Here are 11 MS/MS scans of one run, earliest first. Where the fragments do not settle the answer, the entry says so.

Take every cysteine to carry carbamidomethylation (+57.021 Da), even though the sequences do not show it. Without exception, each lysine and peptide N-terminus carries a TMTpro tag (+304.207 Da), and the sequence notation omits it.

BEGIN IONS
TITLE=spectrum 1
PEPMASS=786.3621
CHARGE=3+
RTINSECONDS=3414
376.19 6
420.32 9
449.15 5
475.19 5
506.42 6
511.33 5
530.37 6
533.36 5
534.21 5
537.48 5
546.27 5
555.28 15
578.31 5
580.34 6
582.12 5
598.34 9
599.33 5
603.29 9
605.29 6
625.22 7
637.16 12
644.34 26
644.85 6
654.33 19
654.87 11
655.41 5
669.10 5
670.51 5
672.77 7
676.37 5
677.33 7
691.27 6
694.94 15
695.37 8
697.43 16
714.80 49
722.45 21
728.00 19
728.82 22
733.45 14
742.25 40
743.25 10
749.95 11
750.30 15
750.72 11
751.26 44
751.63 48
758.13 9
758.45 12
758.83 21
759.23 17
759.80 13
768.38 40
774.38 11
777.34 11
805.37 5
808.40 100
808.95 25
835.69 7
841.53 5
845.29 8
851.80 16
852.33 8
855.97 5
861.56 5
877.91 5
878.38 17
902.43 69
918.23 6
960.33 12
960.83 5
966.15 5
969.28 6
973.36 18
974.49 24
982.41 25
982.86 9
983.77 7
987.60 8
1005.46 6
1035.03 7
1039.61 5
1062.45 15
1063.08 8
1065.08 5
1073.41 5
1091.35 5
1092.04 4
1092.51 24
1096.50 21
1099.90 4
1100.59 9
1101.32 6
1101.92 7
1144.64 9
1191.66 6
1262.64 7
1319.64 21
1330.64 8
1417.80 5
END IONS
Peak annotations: 742.25 -> y_7, 420.32 -> b_1 +D, 533.36 -> b_2 +I, 670.51 -> b_3 +H, 644.34 -> b_8^2, 694.94 -> b_9^2 +T, 758.83 -> b_10^2 +Q, 808.40 -> b_11^2 +V, 851.80 -> b_12^2 +S, 982.41 -> b_14^2 +CT, 1062.45 -> b_15^2 +C, 376.19 -> y_4-H2O, 637.16 -> y_6-H2O, 878.38 -> b_5-H2O, 749.95 -> b_10-H2O^2, 743.25 -> y_7 isotope
Peptide: DIHPEYVETQVSCTCGAS
Confidence: 99%
Calculated mass: 2356.0636 Da
Share of listed intensity explained: 25%
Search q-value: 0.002
Source protein: Large ribosomal subunit protein bL31 (rpmE, A0A291QGC2)
Specificity: one end was not made by the enzyme
Residues whose order the peaks leave open: P4-E8, C13-T14, G16-S18

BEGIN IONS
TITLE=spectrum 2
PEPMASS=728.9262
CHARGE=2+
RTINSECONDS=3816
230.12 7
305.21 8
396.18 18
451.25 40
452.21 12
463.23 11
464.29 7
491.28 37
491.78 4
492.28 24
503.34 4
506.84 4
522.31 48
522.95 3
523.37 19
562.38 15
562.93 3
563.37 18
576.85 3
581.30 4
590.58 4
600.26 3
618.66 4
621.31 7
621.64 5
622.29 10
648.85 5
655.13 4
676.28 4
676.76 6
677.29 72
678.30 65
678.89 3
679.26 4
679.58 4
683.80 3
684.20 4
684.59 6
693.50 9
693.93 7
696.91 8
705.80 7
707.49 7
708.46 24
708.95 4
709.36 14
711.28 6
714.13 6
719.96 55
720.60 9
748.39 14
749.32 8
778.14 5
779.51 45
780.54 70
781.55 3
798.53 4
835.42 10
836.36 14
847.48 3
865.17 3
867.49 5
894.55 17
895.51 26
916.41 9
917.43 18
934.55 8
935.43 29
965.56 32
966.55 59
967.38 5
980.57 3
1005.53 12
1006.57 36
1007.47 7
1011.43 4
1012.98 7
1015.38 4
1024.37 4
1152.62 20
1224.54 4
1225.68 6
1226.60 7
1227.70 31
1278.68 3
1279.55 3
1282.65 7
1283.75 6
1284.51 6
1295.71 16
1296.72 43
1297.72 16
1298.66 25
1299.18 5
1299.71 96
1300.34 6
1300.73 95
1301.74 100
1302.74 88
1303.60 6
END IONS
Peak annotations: 451.25 -> y_1 +K, 522.31 -> y_2 +A, 621.31 -> y_3 +V, 708.46 -> y_4 +S, 779.51 -> y_5 +A, 894.55 -> y_6 +D, 965.56 -> y_7 +A, 491.28 -> b_1 +W, 562.38 -> b_2 +A, 677.29 -> b_3 +D, 748.39 -> b_4 +A, 835.42 -> b_5 +S, 934.55 -> b_6 +V, 1005.53 -> b_7 +A, 916.41 -> b_6-H2O, 463.23 -> a_1, 452.21 -> y_1 isotope, 749.32 -> b_4 isotope
Peptide: WADASVAK isolated at M+1
Confidence: 99%
Calculated mass: 1454.8379 Da
Share of listed intensity explained: 25%
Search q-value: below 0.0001
Source protein: ABC-type dipeptide transport system, periplasmic component (KY5_2634, A0A291Q7R3)
Residues whose order the peaks leave open: none

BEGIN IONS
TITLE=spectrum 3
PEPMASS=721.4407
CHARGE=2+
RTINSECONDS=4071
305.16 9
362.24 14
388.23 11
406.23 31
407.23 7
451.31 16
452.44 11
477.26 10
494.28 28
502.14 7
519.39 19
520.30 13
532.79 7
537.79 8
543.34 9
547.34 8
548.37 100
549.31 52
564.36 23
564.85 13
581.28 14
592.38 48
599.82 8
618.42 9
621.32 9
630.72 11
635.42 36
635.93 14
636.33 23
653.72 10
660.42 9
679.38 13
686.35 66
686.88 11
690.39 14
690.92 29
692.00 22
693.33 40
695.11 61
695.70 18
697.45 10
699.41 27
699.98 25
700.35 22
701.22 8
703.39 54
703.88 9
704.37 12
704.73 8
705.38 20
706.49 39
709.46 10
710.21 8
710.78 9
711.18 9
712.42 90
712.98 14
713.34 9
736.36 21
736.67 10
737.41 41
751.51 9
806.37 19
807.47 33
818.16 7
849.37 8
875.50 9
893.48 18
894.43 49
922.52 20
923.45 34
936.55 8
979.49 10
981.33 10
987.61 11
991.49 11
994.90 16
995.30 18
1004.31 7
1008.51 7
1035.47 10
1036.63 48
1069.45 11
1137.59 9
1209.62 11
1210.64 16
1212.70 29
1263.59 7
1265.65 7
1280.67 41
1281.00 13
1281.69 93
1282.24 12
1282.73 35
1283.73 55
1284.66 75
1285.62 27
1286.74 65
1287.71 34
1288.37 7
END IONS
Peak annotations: 451.31 -> y_1 +K, 548.37 -> y_2 +P, 635.42 -> y_3 +S, 736.36 -> y_4 +T, 922.52 -> y_5 +W, 1035.47 -> y_6 +L, 406.23 -> b_1 +T, 519.39 -> b_2 +L, 705.38 -> b_3 +W, 806.37 -> b_4 +T, 893.48 -> b_5 +S, 618.42 -> y_3-NH3, 875.50 -> b_5-H2O, 407.23 -> b_1 isotope
Peptide: TLWTSPK isolated at M+1
Confidence: 85%
Alternative assignments: anything else (15%)
Calculated mass: 1439.8633 Da
Share of listed intensity explained: 15%
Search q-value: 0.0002
Source protein: Maltodextrin glucosidase (KY5_1495c, A0A291Q4T6)
Residues whose order the peaks leave open: none

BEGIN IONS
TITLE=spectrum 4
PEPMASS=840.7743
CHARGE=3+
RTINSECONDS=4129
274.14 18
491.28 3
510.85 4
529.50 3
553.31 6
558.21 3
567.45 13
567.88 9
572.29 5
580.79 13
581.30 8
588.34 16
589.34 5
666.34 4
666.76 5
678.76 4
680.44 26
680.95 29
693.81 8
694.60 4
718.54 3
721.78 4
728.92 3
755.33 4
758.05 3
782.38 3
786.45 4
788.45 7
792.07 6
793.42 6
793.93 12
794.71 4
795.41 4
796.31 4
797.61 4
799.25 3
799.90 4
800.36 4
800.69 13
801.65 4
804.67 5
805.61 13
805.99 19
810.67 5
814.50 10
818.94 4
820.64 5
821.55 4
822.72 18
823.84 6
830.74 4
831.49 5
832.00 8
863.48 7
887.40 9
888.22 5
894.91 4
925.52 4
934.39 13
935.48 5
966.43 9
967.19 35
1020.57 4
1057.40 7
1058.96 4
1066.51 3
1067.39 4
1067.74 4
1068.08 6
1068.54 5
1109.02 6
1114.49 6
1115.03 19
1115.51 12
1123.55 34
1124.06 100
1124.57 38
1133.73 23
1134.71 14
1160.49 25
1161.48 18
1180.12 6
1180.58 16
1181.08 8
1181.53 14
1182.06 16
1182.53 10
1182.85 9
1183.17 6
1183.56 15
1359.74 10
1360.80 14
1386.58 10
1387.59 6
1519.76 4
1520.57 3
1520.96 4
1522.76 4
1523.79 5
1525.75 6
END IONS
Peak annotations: 274.14 -> y_2 +VR, 588.34 -> y_5 +QAD, 934.39 -> y_9, 1160.49 -> y_11 +PE, 580.79 -> y_11^2, 1386.58 -> y_13 +PE, 693.81 -> y_13^2, 1020.57 -> b_6, 1133.73 -> b_7 +L, 567.45 -> b_7^2, 1359.74 -> b_9 +PE, 680.44 -> b_9^2, 728.92 -> b_10^2 +P, 793.42 -> b_11^2 +E, 966.43 -> b_15^2, 1124.06 -> b_18^2 +QAD, 1115.03 -> b_18-NH3^2 or b_18-H2O^2, 589.34 -> y_5 isotope, 935.48 -> y_9 isotope, 1134.71 -> b_7 isotope, 1161.48 -> y_11 isotope, 1387.59 -> y_13 isotope
Peptide: IRPYVSLPEPEGSSDQADVR isolated at M+1
Confidence: 99%
Calculated mass: 2518.2988 Da
Share of listed intensity explained: 37%
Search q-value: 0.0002
Source protein: Peptidoglycan-binding membrane protein (KY5_2412, A0A291Q6M1)
Residues whose order the peaks leave open: I1-S6, P8-E9, G12-D15, Q16-D18, V19-R20

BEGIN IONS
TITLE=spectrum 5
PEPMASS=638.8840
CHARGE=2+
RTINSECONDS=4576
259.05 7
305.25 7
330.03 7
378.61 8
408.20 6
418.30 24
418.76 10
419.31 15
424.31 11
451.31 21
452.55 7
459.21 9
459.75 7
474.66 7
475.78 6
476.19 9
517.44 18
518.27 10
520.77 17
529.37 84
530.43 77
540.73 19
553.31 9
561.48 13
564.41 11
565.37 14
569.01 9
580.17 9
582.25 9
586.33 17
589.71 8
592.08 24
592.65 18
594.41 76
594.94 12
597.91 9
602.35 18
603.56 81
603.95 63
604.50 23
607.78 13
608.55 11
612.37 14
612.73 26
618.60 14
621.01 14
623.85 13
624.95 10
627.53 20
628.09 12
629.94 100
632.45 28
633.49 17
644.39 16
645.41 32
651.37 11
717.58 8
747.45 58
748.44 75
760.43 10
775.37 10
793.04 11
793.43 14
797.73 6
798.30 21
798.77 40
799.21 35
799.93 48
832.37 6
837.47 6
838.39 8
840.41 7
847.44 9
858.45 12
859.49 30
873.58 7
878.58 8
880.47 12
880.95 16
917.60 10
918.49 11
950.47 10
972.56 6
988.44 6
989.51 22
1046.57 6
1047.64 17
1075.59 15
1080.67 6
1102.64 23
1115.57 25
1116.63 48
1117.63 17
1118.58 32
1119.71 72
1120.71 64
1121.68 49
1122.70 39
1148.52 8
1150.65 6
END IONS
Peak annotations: 529.37 -> y_5, 644.39 -> y_6 +D, 858.45 -> y_8 +VD, 418.30 -> b_1 +L, 517.44 -> b_2 +V, 632.45 -> b_3 +D, 747.45 -> b_4 +D, 917.60 -> b_6 +VA, 988.44 -> b_7 +A, 840.41 -> y_8-H2O
Peptide: LVDDVAALR isolated at M+1
Confidence: 60%
Alternative assignments: anything else (40%)

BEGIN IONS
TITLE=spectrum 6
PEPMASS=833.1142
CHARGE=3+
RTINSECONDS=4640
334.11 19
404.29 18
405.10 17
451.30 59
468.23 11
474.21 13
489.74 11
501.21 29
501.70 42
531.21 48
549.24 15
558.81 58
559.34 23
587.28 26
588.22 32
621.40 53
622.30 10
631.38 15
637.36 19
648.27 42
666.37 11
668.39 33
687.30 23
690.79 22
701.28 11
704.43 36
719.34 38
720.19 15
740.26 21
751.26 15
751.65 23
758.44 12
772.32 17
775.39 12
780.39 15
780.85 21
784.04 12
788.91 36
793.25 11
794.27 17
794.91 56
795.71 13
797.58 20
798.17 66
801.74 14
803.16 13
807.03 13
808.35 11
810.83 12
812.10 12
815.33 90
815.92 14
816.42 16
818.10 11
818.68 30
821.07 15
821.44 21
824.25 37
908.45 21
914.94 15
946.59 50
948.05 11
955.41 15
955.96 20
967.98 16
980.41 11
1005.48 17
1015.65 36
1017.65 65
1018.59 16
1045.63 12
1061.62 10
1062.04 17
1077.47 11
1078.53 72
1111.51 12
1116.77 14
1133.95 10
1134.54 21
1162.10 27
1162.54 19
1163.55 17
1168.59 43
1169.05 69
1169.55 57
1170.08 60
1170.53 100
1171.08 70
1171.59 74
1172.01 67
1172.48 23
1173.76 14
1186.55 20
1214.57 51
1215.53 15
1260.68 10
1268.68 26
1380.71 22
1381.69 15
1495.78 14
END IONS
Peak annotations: 587.28 -> y_5, 1116.77 -> y_9, 558.81 -> y_9^2, 914.94 -> y_16^2, 468.23 -> b_1 +Y, 668.39 -> b_3 +AE, 1380.71 -> b_10, 690.79 -> b_10^2, 1495.78 -> b_11 +D, 955.41 -> b_14^2 +REE, 1061.62 -> b_16^2 +VI, 946.59 -> b_14-H2O^2, 501.21 -> y_13^3 or y_8^2, 751.26 -> y_13^2 or b_4-H2O, 1381.69 -> b_10 isotope
Peptide: YAETLNAVVDDREEVIVTR isolated at M+1
Confidence: 75%
Alternative assignments: anything else (25%)

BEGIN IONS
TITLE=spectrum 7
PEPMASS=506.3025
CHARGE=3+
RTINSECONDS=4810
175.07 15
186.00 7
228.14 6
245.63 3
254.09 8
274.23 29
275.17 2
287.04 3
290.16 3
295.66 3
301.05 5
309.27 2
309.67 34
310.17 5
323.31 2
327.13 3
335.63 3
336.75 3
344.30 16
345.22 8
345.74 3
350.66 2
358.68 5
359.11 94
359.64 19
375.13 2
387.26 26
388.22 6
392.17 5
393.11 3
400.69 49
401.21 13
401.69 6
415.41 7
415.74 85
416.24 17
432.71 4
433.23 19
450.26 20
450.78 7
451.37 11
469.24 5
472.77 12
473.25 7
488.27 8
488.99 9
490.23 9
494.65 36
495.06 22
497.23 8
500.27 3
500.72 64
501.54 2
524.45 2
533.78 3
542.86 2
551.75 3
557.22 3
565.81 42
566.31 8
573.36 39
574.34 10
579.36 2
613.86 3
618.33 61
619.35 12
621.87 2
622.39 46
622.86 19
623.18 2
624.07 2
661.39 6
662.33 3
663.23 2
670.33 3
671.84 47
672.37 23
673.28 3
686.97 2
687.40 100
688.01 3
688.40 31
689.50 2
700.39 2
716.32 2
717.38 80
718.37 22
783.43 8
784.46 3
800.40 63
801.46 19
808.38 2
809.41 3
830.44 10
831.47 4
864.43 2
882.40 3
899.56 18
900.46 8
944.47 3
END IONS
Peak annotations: 175.07 -> y_1 +R, 274.23 -> y_2 +V, 387.26 -> y_3 +I, 573.36 -> y_4 +W, 687.40 -> y_5 +N, 344.30 -> y_5^2, 800.40 -> y_6 +I, 400.69 -> y_6^2, 899.56 -> y_7 +V, 450.26 -> y_7^2, 542.86 -> y_9^2 +GQ, 433.23 -> b_1 +Q, 490.23 -> b_2 +G, 618.33 -> b_3 +Q, 717.38 -> b_4 +V, 830.44 -> b_5 +I, 415.74 -> b_5^2, 944.47 -> b_6 +N, 472.77 -> b_6^2, 565.81 -> b_7^2 +W, 622.39 -> b_8^2 +I, 671.84 -> b_9^2 +V, 700.39 -> b_4-NH3, 388.22 -> y_3 isotope, 574.34 -> y_4 isotope, 619.35 -> b_3 isotope, 718.37 -> b_4 isotope, 801.46 -> y_6 isotope, 831.47 -> b_5 isotope, 900.46 -> y_7 isotope
Peptide: QGQVINWIVR
Confidence: 99%
Calculated mass: 1515.8846 Da
Share of listed intensity explained: 59%
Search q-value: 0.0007
Source protein: Uncharacterized protein (KY5_6403c, A0A291QI82)
Residues whose order the peaks leave open: none

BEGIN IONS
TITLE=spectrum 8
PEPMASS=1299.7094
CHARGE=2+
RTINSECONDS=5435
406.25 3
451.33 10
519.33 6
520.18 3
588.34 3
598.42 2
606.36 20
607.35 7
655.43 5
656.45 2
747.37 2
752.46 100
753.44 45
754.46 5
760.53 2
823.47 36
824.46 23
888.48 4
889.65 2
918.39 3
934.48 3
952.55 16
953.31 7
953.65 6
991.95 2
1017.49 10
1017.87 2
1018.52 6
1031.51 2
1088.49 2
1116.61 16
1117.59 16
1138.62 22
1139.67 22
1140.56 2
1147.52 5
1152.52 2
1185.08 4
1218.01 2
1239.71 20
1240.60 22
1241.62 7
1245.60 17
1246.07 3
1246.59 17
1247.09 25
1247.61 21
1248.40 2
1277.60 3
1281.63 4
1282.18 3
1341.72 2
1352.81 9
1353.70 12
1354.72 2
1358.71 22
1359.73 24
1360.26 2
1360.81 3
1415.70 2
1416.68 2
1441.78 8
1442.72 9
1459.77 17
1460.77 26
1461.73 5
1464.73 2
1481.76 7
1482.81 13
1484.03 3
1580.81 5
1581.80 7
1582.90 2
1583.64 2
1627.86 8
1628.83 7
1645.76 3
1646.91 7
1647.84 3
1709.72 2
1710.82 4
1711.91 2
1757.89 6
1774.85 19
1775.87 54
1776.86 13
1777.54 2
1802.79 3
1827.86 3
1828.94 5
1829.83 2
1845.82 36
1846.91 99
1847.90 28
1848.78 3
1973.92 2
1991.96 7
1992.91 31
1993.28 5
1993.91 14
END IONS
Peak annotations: 451.33 -> y_1 +K, 598.42 -> y_2 +F, 655.43 -> y_3 +G, 752.46 -> y_4 +P, 823.47 -> y_5 +A, 952.55 -> y_6 +E, 1138.62 -> y_7 +W, 1239.71 -> y_8 +T, 1352.81 -> y_9 +L, 1481.76 -> y_10 +E, 1580.81 -> y_11 +V, 1991.96 -> y_15, 406.25 -> b_1 +T, 519.33 -> b_2 +L, 606.36 -> b_3 +S, 760.53 -> b_5 +PG, 888.48 -> b_6 +Q, 1017.49 -> b_7 +E, 1116.61 -> b_8 +V, 1245.60 -> b_9 +E, 1358.71 -> b_10 +L, 1459.77 -> b_11 +T, 1645.76 -> b_12 +W, 1774.85 -> b_13 +E, 1845.82 -> b_14 +A, 934.48 -> y_6-H2O, 1464.73 -> y_10-NH3, 1973.92 -> y_15-H2O, 588.34 -> b_3-H2O, 1341.72 -> b_10-NH3, 1441.78 -> b_11-H2O, 1442.72 -> b_11-NH3, 1627.86 -> b_12-H2O, 1757.89 -> b_13-NH3, 1827.86 -> b_14-H2O, 1828.94 -> b_14-NH3, 520.18 -> b_2 isotope, 607.35 -> b_3 isotope, 656.45 -> y_3 isotope, 753.44 -> y_4 isotope, 824.46 -> y_5 isotope, 889.65 -> b_6 isotope, 1829.83 -> b_14-NH3 isotope
Peptide: TLSPGQEVELTWEAPGFK isolated at M+1
Confidence: 99%
Calculated mass: 2596.4034 Da
Share of listed intensity explained: 48%
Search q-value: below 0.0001
Source protein: Cupin 2, conserved barrel domain protein (KY5_3464, A0A291QA29)
Residues whose order the peaks leave open: P4-G5

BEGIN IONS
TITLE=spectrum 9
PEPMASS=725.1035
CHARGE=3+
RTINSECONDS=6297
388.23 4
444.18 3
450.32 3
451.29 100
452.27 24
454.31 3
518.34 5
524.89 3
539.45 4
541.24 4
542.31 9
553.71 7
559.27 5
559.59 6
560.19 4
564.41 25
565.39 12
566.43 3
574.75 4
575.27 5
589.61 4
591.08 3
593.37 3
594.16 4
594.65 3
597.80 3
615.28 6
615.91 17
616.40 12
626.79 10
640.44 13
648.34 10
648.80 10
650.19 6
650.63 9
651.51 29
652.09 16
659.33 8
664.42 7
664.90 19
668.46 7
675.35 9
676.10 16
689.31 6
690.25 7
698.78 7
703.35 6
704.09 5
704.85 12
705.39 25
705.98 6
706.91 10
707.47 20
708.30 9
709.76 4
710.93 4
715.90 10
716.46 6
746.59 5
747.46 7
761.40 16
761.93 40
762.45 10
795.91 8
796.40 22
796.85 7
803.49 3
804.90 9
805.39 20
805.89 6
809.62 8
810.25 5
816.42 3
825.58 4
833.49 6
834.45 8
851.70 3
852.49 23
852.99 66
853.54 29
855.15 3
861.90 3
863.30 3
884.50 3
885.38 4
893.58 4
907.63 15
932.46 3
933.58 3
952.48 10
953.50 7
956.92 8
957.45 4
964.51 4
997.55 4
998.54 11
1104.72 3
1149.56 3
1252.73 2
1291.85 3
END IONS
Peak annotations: 451.29 -> y_1 +K, 564.41 -> y_2 +L, 651.51 -> y_3 +S, 853.54 -> b_5, 952.48 -> b_6 +V, 648.34 -> b_9^2 +PVF, 705.39 -> b_10^2 +L, 761.93 -> b_11^2 +L, 804.90 -> b_12^2 +S, 747.46 -> y_4-NH3, 715.90 -> y_10-H2O^2, 795.91 -> b_12-H2O^2, 565.39 -> y_2 isotope, 953.50 -> b_6 isotope
Peptide: FQSGEVPVFLLSLK isolated at M+1
Confidence: 99%
Calculated mass: 2171.2851 Da
Share of listed intensity explained: 32%
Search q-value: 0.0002
Source protein: Helicase, SNF2/RAD54 family (KY5_1930c, A0A291Q5Y0)
Residues whose order the peaks leave open: F1-E5, P7-F9

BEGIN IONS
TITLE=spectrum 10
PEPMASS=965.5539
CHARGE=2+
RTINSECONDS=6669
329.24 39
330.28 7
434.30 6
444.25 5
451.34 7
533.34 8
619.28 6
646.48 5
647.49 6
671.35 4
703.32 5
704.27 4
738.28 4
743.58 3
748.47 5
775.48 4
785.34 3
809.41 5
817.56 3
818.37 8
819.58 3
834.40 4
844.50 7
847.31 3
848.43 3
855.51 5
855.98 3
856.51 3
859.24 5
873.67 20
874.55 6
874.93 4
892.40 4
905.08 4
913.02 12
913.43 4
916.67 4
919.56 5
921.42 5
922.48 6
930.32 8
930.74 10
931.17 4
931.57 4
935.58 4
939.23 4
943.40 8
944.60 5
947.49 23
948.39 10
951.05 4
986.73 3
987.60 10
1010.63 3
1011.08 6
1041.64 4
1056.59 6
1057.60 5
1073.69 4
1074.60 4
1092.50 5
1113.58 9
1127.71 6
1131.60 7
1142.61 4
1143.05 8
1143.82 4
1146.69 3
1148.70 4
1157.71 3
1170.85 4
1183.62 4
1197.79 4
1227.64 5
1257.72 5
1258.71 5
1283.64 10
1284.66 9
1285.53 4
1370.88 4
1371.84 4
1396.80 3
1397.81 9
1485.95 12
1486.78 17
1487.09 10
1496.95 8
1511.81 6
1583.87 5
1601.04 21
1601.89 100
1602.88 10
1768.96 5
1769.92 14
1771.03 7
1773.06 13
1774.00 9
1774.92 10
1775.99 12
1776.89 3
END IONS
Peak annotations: 329.24 -> y_3 +PGR, 444.25 -> y_4 +D, 785.34 -> y_7 +LLD, 943.40 -> y_9 +SA, 1056.59 -> y_10 +L, 1283.64 -> y_13 +GGL, 1396.80 -> y_14 +L, 434.30 -> b_1 +E, 533.34 -> b_2 +V, 646.48 -> b_3 +L, 873.67 -> b_6 +GGL, 986.73 -> b_7 +L, 1073.69 -> b_8 +S, 1257.72 -> b_10 +AL, 1370.88 -> b_11 +L, 1485.95 -> b_12 +D, 1601.04 -> b_13 +D, 855.51 -> b_6-H2O, 874.55 -> b_6 isotope, 1057.60 -> y_10 isotope, 1258.71 -> b_10 isotope, 1284.66 -> y_13 isotope, 1371.84 -> b_11 isotope
Peptide: EVLGGLLSALLDDPGR isolated at M+1
Confidence: 99%
Calculated mass: 1928.0903 Da
Share of listed intensity explained: 26%
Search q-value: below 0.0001
Source protein: Transcriptional regulator, MarR family (KY5_0519, A0A291Q205)
Residues whose order the peaks leave open: G4-L6, P14-R16

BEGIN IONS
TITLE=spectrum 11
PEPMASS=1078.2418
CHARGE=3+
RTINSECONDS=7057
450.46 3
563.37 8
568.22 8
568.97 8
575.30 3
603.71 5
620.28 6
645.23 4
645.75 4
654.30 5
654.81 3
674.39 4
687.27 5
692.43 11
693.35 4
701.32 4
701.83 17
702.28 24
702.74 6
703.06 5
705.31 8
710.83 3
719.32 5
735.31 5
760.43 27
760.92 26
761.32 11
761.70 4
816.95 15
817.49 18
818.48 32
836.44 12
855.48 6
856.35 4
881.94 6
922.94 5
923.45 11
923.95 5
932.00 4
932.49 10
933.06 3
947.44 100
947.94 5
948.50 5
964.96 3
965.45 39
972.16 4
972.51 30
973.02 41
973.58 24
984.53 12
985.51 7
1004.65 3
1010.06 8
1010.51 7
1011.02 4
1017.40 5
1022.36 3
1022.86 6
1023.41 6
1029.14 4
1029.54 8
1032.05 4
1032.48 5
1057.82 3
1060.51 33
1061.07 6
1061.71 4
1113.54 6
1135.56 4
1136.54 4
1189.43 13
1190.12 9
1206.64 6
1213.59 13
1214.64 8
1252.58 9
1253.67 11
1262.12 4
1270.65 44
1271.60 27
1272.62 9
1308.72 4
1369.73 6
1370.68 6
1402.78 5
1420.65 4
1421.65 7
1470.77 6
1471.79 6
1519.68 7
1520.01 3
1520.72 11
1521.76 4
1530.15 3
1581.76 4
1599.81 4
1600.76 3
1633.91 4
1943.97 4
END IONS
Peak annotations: 1113.54 -> y_6, 1370.68 -> y_9 +VGT, 575.30 -> b_3 +AAQ, 674.39 -> b_4 +V, 1022.36 -> b_7 +GCM, 1135.56 -> b_8 +L, 1206.64 -> b_9 +A, 1519.68 -> b_12 +TLV, 760.43 -> b_12^2, 816.95 -> b_13^2 +I, 932.49 -> b_15^2 +ET, 1010.06 -> b_17^2 +VG, 1060.51 -> b_18^2 +T, 1189.43 -> b_20^2 +QE, 1270.65 -> b_21^2 +Y, 1253.67 -> y_8-H2O, 1402.78 -> b_11-H2O, 973.02 -> b_16-H2O^2, 923.45 -> b_15-H2O^2 or b_15-NH3^2, 1136.54 -> b_8 isotope
Peptide: AAQVGCMLATLVIETVGTQEYELK
Confidence: 90%
Calculated mass: 3231.7380 Da
Share of listed intensity explained: 26%
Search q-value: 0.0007
Source protein: Putative Adenosine kinase (KY5_2143c, A0A291Q602)
Residues whose order the peaks leave open: A1-Q3, G5-M7, T10-V12, E14-T15, V16-G17, Q19-E20, E22-K24

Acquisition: The sample under study is from Streptomyces formicae. The sample: material: whole-cell biomass; medium: SFM agar; time: 5 days growth. Proteins were digested with trypsin. Instrument: Orbitrap Eclipse (fragmentation by CID). Fragment m/z values are accurate only to about 0.5.